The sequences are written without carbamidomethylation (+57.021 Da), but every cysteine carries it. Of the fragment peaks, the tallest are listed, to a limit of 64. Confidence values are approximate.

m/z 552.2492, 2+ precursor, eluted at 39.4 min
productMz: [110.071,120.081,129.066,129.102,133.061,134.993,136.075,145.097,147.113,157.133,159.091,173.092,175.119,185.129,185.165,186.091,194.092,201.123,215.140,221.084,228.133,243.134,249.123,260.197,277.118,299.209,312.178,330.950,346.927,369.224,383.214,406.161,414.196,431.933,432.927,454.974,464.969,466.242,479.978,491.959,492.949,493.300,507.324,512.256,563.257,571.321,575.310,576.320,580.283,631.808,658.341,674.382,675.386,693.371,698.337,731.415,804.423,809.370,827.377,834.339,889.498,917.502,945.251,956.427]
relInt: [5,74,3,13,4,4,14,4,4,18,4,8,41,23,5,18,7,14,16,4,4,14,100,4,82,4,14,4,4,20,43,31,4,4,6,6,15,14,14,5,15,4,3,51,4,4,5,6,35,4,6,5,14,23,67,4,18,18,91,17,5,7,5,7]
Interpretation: FQ[+0.9840]EWEAHR
P(correct): 99%
Calculated monoisotopic mass: 1102.4832 Da
Mass error: +0.6 ppm
Explained intensity: 58%
Bond coverage: 7 of 7
Species: Homo sapiens
Observed mass: 1102.484 Da
Peak identities: imm H at 110.071, imm F at 120.081, imm W at 159.091, y1 at 175.119, a2 at 249.123, b2 at 277.118, y2 at 312.178, y3 at 383.214, b3 at 406.161, y6++ at 414.196, y4 at 512.256, y5 at 698.337, y6-H2O at 809.370, y6 at 827.377, y7 at 956.427

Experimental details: Source organism: Homo sapiens. Ions fragmented via HCD.